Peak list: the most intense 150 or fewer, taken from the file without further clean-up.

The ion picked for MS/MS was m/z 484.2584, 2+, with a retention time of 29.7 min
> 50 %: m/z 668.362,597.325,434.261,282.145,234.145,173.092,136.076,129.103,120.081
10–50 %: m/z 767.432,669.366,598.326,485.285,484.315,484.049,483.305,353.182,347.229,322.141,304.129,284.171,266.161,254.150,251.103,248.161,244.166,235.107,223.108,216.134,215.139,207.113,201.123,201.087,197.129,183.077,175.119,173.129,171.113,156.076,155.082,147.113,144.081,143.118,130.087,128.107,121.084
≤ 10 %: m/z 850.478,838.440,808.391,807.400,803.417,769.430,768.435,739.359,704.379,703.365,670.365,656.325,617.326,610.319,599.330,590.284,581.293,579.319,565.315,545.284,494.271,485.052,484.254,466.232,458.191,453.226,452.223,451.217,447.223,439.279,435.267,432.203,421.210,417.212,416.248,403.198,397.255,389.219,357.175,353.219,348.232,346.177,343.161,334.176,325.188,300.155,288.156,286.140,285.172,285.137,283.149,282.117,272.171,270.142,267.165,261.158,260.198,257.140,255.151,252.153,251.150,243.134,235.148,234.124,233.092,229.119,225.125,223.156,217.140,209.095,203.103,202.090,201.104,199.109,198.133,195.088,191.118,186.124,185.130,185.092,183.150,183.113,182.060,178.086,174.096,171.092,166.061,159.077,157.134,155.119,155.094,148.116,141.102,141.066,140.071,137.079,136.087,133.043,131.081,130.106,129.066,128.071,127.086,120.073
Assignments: 147.113 (y1 +K); 234.145 (y2 +S); 347.229 (y3 +I); 434.261 (y4 +S); 597.325 (y5 +Y); 668.362 (y6 +A); 767.432 (y7 +V); 201.087 (b2 +EA); 300.155 (b3 +V); 129.103 (y1-H2O); 130.087 (y1-NH3); 216.134 (y2-H2O); 416.248 (y4-H2O); 579.319 (y5-H2O); 183.077 (b2-H2O); 282.145 (b3-H2O); 353.182 (b4-H2O); 173.092 (a2); 143.118 (internal AV-CO); 171.113 (internal AV); 173.129 (internal SI-CO); 183.113 (internal SI-H2O); 201.123 (internal SI); 207.113 (internal AY-CO); 223.108 (internal YS-CO); 233.092 (internal YS-H2O); 235.107 (internal AY); 251.103 (internal YS); 288.156 (internal SIS); 304.129 (internal AYS-H2O); 322.141 (internal AYS); 334.176 (internal VAY); 421.210 (internal VAYS); 451.217 (internal YSIS); 136.076 (imm Y); 130.106 (y1-H2O iso1); 137.079 (imm Y iso1); 148.116 (y1 iso1); 174.096 (a2 iso1); 202.090 (b2 iso1); 217.140 (y2-H2O iso1); 235.148 (y2 iso1); 283.149 (b3-H2O iso1); 348.232 (y3 iso1); 435.267 (y4 iso1); 598.326 (y5 iso1); 599.330 (y5 iso2); 669.366 (y6 iso1); 670.365 (y6 iso2); 768.435 (y7 iso1)
Rank 1: EAVAYSISK
Chance of being right: 99%
Mods: none
Calculated monoisotopic mass: 966.5022 Da
Precursor mass error: +0.0 ppm
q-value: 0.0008

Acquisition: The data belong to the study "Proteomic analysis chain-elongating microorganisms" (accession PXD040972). Sample details: organism: Clostridium kluyveri-dominated enrichment culture; material: cell pellet; medium: mineral medium. Proteins were cut into peptides with trypsin. Mass spectrometer: Q Exactive. Fragmentation method: HCD.